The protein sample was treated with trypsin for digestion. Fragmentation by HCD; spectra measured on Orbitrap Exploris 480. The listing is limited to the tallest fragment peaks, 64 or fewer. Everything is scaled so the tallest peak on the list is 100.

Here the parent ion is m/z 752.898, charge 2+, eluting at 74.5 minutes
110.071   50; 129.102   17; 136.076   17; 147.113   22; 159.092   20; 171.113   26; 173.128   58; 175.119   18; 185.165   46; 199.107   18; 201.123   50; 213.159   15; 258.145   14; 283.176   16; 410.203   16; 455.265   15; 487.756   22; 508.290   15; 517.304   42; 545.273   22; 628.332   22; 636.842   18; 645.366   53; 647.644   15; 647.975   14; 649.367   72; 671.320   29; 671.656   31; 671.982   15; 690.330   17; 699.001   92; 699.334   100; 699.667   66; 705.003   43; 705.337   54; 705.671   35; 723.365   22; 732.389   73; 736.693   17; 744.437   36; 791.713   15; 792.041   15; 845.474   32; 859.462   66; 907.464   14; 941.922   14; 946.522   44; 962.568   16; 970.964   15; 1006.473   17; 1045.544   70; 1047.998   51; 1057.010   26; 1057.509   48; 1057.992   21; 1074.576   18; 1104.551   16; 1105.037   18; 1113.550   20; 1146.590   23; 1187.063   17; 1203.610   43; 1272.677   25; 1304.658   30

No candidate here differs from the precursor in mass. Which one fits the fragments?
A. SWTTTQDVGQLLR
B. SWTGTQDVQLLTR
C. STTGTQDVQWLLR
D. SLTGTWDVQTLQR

D, that is, SLTGTWDVQTLQR.

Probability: 99%
Peak assignments: 175.119 [y(1)], 517.304 [y(4)], 645.366 [y(5)], 744.437 [y(6)], 859.462 [y(7)], 1045.544 [y(8)], 1146.590 [y(9)], 1203.610 [y(10)], 1304.658 [y(11)], 201.123 [b(2)], 173.128 [a(2)], 159.092 [immonium W]